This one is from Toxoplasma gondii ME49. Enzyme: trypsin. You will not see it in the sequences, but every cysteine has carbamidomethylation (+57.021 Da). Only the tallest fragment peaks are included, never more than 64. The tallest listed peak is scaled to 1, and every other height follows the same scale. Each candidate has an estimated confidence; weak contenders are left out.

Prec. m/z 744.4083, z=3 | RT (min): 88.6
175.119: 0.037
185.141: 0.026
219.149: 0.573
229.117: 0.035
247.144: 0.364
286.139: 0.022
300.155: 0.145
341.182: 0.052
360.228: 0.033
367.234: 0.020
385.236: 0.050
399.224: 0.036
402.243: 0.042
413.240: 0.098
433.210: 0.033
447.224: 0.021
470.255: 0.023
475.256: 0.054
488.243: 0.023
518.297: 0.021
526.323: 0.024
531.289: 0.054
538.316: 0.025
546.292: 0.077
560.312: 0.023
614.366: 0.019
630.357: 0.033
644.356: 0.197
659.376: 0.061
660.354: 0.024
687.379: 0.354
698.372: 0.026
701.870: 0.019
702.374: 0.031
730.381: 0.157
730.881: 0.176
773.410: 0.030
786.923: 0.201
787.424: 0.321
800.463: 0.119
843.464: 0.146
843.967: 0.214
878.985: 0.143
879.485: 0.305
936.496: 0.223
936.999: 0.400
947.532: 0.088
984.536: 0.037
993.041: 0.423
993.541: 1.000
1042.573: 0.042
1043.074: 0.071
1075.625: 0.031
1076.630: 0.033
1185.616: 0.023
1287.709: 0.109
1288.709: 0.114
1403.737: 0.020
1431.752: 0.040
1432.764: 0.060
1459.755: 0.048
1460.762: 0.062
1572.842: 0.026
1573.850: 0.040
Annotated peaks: 175.119 = y1 +R | 402.243 = y3 +NL | 531.289 = y4 +E | 630.357 = y5 +V | 687.379 = y6 +G | 800.463 = y7 +I | 947.532 = y8 +F | 1075.625 = y9 +K | 538.316 = y9^2+ | 1287.709 = y11 +PD | 644.356 = y11^2+ | 701.870 = y12^2+ +D | 1459.755 = y13 +G | 730.381 = y13^2+ | 1572.842 = y14 +I | 786.923 = y14^2+ | 843.464 = y15^2+ +I | 878.985 = y16^2+ +A | 936.496 = y17^2+ +D | 993.041 = y18^2+ +L | 1042.573 = y19^2+ +V | 247.144 = b2 +FV | 360.228 = b3 +L | 475.256 = b4 +D | 546.292 = b5 +A | 659.376 = b6 +I | 1431.752 = b13 | 219.149 = a2 | 518.297 = a5 | 229.117 = LD internal | 286.139 = IGD internal | 300.155 = LDA internal | 341.182 = PDK internal | 399.224 = VLDA internal | 413.240 = LDAI internal | 702.374 = y12^2+ isotope | 730.881 = y13^2+ isotope | 787.424 = y14^2+ isotope | 843.967 = y15^2+ isotope | 936.999 = y17^2+ isotope | 1043.074 = y19^2+ isotope | 1076.630 = y9 isotope | 1288.709 = y11 isotope | 1432.764 = b13 isotope | 1460.762 = y13 isotope | 1573.850 = y14 isotope
Candidate: FVLDAIIGDPDKFIGVENLR
Certainty: 99%
Chemical formula: C103H163N25O30
Theoretical neutral mass: 2230.1998 Da
Share of listed intensity explained: 77%
Backbone bonds with an ion: 17 of 19
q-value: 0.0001
From protein: Acetyl-CoA carboxylase ACC1 (ACC1, S8FE00)
Species: Toxoplasma gondii
Neutral mass: 2230.203 Da
Order not shown by the fragments: P10-D11, N18-L19